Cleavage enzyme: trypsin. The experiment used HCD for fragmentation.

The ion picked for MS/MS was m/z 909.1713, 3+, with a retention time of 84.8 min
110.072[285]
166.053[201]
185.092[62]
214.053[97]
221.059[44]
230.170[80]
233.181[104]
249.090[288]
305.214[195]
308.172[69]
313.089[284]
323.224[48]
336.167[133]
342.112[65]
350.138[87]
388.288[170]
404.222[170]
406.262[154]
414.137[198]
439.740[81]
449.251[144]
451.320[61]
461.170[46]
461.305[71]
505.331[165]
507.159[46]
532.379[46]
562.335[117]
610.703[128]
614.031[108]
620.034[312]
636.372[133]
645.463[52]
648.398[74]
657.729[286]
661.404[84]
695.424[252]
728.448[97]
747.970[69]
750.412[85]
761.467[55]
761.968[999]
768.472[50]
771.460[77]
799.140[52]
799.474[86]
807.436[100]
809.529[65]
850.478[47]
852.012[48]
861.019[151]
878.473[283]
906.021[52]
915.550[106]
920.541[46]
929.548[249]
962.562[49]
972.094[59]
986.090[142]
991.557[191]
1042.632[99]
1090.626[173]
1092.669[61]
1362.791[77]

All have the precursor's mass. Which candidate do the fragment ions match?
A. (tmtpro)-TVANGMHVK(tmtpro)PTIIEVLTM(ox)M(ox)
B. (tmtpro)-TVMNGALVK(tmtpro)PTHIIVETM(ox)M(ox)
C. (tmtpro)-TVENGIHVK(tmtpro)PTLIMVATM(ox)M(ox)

B fits best.

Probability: 0.99
Fragment ions: 166.053 -> y1; 313.089 -> y2; 414.137 -> y3; 406.262 -> b1; 505.331 -> b2; 636.372 -> b3; 750.412 -> b4; 807.436 -> b5; 878.473 -> b6; 991.557 -> b7; 1090.626 -> b8; 761.968 -> b9 2+; 861.019 -> b11 2+; 929.548 -> b12 2+; 986.090 -> b13 2+; 1042.632 -> b14 2+; 249.090 -> y2-CH4SO; 350.138 -> y3-CH4SO; 852.012 -> b11-H2O 2+; 920.541 -> b12-H2O 2+; 850.478 -> a6; 336.167 -> internal-PTH; 449.251 -> internal-PTHI; 532.379 -> internal-VK(tmtpro); 562.335 -> internal-PTHII; 645.463 -> internal-LVK(tmtpro); 661.404 -> internal-PTHIIV; 768.472 -> internal-K(tmtpro)PTH; 110.072 -> immonium H; 305.214 -> cleaved tag